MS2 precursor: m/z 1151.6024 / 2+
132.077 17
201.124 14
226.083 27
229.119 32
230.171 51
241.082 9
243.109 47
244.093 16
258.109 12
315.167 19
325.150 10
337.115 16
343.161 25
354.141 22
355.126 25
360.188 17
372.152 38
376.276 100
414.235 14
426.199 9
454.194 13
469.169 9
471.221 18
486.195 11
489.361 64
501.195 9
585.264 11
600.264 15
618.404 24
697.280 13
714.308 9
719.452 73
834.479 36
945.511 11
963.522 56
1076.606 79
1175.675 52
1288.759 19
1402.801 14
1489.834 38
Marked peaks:
376.276 → y1+ +K[TMT6plex]
489.361 → y2+ +L
618.404 → y3+ +E
719.452 → y4+ +T
834.479 → y5+ +D
963.522 → y6+ +E
1076.606 → y7+ +I
1175.675 → y8+ +V
1288.759 → y9+ +L
1402.801 → y10+ +N
1489.834 → y11+ +S
229.119 → b2+ +VE
343.161 → b3+ +N
471.221 → b4+ +Q
600.264 → b5+ +E
714.308 → b6+ +N
945.511 → y6-H2O+
325.150 → b3-H2O+
454.194 → b4-NH3+
697.280 → b6-NH3+
201.124 → a2+
315.167 → a3+
226.083 → int(EN-H2O)
243.109 → int(NQ)
244.093 → int(EN)
258.109 → int(QE)
354.141 → int(ENQ-H2O)
372.152 → int(ENQ)
414.235 → int(VSNL)
486.195 → int(NQEN)
501.195 → int(ENQE)
230.171 → cleaved tag
Putative IDs:
- VENQENVSNLVIEDTELK[TMT6plex] (0.99)
Elemental formula: C95[13C]4H165N24[15N]O37; Matched intensity: 90%; Bond coverage: 16 of 17; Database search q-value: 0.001; Protein: Adenylyl cyclase-associated protein 1 (CAP1, Q01518); Location: 331-348; Taxon: Homo sapiens; Observed mass: 2301.190 Da; Order not fixed by the main ion series: V1-E2

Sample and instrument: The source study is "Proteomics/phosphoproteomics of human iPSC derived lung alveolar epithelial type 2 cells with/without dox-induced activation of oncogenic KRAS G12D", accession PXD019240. Sampled organism(s): Homo sapiens. Recorded for this sample: strain: iPSC line with NKX2-1 GFP and SFTPC tdTomato reporters; material: iPSC-derived alveolar epithelial type 2 cells; genotype: doxycycline-inducible KRAS G12D in AAVS1; extract: whole proteome; tmt mix: doxycycline vs vehicle. Enzyme used for proteolysis: trypsin. For these measurements the instrument was Q Exactive HF-X. Processing: isotope clusters collapsed and converted to charge 1; other peaks left as measured.